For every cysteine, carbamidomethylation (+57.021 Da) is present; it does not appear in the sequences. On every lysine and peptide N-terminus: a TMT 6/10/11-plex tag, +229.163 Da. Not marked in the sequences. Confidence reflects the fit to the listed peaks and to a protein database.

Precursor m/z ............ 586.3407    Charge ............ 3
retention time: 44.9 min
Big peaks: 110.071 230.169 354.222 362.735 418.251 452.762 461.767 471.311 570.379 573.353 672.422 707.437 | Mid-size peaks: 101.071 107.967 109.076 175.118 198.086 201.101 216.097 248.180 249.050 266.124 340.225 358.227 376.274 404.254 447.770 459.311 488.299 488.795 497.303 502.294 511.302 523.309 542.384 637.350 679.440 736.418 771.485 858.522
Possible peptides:
1. QLVHQSVVNM[+15.9949]K 99%
Molecular formula: C71[13C]8H135N19[15N]2O21S
Precursor mass error: -3.9 ppm
Intensity explained: 85%
Cleavages seen: 10 of 10
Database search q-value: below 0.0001
From protein: Cyclin-dependent kinase 12 (Cdk12, Q14AX6)
Organism: Mus musculus
Observed mass: 1756.000 Da
Assignments:
ion	m/z
y(1)	376.274
y(2)	523.309
y(3)	637.350
y(4)	736.418
b(1)	358.227
b(2)	471.311
b(3)	570.379
b(4)	707.437
b(4)(2+)	354.222
b(5)(2+)	418.251
b(6)(2+)	461.767
b(7)(2+)	511.302
y(2)-64	459.311
y(3)-64	573.353
y(4)-64	672.422
y(5)-64	771.485
y(6)-64	858.522
b(6)-18(2+)	452.762
b(7)-18(2+)	502.294
a(3)	542.384
a(4)	679.440
QS-18 internal	198.086
QS internal	216.097
HQ internal	266.124
Imm-Q	101.071
Imm-H	110.071
tag ion	230.169

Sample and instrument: Sample organism: Mus musculus. Sample details: material: CD4+ T cell blasts; extract: streptavidin affinity purification; mixed: p110δ-AviTag vs control pull-down, unstimulated vs TCR-stimulated. Proteolytic enzyme: trypsin. Precursors were fragmented using HCD; instrument: Q Exactive Plus.